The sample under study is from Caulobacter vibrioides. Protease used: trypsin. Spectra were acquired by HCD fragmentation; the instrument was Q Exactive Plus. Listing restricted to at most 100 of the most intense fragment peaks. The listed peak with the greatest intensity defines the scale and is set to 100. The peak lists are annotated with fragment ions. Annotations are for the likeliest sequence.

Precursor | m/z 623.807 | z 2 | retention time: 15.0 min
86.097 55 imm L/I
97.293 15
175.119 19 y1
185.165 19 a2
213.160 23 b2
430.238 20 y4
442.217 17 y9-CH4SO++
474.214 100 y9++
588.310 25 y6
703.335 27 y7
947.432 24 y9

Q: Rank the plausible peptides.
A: VISPM(ox)DGTPASR
ID confidence: 99%

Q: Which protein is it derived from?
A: Carboxy-terminal processing protease (CCNA_03548, A0A0H3CF90), residues 114 to 125.

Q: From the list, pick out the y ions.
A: y1, y4, y6, y7 and y9.

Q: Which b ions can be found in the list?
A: b2.

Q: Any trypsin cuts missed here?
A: No missed sites.